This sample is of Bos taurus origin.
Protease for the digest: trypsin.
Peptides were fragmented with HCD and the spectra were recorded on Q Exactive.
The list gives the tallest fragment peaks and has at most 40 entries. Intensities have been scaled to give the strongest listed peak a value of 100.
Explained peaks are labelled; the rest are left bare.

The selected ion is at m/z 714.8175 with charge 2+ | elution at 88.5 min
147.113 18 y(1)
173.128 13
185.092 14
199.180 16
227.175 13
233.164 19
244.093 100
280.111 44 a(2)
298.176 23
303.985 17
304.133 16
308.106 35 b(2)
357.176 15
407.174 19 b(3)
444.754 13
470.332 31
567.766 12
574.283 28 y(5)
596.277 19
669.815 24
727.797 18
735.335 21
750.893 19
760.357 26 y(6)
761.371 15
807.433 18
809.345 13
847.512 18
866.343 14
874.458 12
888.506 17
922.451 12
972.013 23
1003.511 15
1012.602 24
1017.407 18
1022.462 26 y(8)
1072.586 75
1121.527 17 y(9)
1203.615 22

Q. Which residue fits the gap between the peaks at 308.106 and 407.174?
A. Difference 99.068, in line with valine (V) (residue mass 99.068).

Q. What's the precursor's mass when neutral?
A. Result 1427.620 Da; calc: (m/z − 1.00728) × 2.

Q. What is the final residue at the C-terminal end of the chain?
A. K, lysine.

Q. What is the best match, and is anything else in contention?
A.
  C[Carbamidomethyl]FVFDWPTNDK (secure, 99%)

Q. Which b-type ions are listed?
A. b2 and b3.

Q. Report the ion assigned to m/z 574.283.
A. That's y(5) at m/z 574.283, in other words the last 5 residues (PTNDK), charge 1+.

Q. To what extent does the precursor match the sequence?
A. Calculation gives m/z 714.8163, hence an error of +1.7 ppm.

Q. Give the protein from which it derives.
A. Guanylate binding protein family member 6 (LOC513659, F1N1I1), residues 233 to 243.